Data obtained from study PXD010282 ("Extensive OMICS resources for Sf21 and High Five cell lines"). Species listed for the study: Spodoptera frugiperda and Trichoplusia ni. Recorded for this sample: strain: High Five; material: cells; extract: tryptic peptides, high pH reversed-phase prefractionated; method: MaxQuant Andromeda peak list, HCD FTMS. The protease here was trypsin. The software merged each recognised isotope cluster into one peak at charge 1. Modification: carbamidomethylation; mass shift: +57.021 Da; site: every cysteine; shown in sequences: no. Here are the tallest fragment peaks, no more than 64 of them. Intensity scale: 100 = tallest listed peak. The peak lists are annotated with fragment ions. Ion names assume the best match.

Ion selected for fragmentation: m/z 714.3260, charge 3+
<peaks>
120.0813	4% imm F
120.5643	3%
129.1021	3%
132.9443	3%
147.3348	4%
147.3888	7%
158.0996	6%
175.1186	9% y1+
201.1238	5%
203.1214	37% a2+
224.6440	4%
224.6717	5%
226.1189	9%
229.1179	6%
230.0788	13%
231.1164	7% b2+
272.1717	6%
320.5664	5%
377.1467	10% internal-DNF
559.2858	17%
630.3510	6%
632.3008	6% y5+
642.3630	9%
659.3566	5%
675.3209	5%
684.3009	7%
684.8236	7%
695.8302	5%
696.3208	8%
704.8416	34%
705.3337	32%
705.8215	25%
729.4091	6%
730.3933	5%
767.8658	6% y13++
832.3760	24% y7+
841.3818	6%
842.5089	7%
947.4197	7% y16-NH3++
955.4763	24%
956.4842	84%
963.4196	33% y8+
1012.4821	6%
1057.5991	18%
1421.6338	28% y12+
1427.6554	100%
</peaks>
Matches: {"MVDNFISENKMEAEQEAR": "fairly confident"}
Precursor mass error: -0.2 ppm; Bond coverage: 7 of 17; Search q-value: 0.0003